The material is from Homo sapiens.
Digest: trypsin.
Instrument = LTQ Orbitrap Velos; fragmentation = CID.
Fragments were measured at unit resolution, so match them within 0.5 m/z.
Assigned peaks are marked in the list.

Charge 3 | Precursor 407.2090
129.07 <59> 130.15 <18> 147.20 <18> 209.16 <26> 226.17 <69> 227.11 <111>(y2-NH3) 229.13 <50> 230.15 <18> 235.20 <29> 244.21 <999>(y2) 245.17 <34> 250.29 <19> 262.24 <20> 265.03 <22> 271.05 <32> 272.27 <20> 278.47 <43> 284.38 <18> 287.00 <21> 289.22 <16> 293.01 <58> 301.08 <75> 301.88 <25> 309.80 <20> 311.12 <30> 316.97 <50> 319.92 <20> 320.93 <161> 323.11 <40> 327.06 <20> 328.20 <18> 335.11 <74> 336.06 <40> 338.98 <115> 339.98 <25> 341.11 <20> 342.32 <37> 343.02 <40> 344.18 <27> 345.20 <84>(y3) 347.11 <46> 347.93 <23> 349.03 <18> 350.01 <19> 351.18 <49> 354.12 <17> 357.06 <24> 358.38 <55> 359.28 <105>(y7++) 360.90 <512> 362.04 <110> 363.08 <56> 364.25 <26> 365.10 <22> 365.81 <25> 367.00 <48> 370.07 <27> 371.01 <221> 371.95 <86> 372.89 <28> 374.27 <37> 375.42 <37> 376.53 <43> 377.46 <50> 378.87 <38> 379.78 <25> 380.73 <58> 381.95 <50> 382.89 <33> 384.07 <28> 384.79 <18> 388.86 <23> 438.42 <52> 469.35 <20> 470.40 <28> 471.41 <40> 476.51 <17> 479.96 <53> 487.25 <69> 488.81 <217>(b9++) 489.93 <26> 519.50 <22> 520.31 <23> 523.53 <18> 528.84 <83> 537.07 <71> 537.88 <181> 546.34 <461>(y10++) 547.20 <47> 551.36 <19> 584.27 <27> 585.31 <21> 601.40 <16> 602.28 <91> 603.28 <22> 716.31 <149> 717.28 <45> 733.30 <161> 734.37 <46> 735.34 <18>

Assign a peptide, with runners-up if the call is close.
QRSMSPTSTPK
Probability correct: 95%

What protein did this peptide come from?
Pre-mRNA cleavage complex 2 protein Pcf11 (PCF11, O94913), residues 507 to 517.